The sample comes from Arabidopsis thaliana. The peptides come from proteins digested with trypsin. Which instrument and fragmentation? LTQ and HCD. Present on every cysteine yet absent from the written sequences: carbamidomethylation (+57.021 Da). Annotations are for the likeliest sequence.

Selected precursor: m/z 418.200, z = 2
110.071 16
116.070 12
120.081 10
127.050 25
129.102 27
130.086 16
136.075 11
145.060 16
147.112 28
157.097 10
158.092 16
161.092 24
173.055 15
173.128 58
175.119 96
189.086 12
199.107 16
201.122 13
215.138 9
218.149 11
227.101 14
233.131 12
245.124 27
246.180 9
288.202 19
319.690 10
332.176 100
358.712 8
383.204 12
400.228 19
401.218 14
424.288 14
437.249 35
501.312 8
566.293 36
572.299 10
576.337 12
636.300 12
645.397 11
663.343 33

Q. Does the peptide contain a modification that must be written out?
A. No, none to report.

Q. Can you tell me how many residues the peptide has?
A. A total of 7 residues.

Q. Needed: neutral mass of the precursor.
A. Taking the proton mass 1.00728 off the m/z and then multiplying by 2 gives 834.385 Da.

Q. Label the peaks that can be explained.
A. 136.075 Y immonium | 145.060 a2 | 158.092 y1-NH3 | 173.055 b2 | 175.119 y1 | 199.107 internal PE-CO | 227.101 internal PE | 332.176 y5^2+ | 437.249 y3 | 566.293 y4 | 663.343 y5

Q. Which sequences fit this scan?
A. GDPEYVR, probability 0.90